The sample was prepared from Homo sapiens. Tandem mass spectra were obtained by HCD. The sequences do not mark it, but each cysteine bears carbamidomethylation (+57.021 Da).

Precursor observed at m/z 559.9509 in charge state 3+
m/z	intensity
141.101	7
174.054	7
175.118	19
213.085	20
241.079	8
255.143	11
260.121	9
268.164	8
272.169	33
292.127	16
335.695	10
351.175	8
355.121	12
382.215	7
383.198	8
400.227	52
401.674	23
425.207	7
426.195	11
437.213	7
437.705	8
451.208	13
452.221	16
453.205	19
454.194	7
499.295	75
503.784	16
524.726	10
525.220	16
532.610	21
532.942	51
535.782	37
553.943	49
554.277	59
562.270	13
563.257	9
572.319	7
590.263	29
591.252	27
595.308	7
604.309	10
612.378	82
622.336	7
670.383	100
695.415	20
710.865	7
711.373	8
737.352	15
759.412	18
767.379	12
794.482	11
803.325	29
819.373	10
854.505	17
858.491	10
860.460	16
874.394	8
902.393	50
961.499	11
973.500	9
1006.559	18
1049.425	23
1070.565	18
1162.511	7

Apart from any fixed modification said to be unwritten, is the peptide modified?
Yes, report oxidation on M9.

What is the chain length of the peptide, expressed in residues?
It has 14 residues.

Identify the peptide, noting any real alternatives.
QENVHPDVM[+15.9949]LVQPR
P(correct): 99%

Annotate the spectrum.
[(175.12, "y1"), (213.09, "int(PD)"), (241.08, "b2-NH3"), (255.14, "y2-NH3"), (272.17, "y2"), (351.18, "int(NVH)"), (355.12, "b3-NH3"), (382.22, "y3-H2O"), (383.20, "y3-NH3"), (400.23, "y3"), (401.67, "b7-H2O²⁺"), (451.21, "b8-H2O²⁺"), (453.21, "b4-H2O"), (454.19, "b4-NH3"), (499.30, "y4"), (503.78, "y9-CH4SO²⁺"), (524.73, "b9-H2O²⁺"), (525.22, "b9-NH3²⁺"), (535.78, "y9²⁺"), (553.94, "precursor-H2O³⁺"), (554.28, "precursor-H2O³⁺ M+1"), (590.26, "b5-H2O"), (591.25, "b5-NH3"), (595.31, "y10-H2O²⁺"), (604.31, "y10²⁺"), (612.38, "y5"), (695.42, "y6-CH4SO"), (710.87, "y12²⁺"), (711.37, "y12²⁺ M+1"), (759.41, "y6"), (794.48, "y7-CH4SO"), (803.33, "b7-NH3"), (902.39, "b8-NH3"), (973.50, "y8"), (1006.56, "y9-CH4SO"), (1049.43, "b9-NH3"), (1070.57, "y9"), (1162.51, "b10-NH3")]

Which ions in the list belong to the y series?
y1, y2, y3, y4, y5, y6, y8, y9, y10 and y12.

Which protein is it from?
Importin subunit beta-1 (KPNB1, Q14974), residues 780 to 793.

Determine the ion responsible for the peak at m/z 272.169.
Ion y2 is the peak at m/z 272.169: the last 2 residues (PR), charge 1+.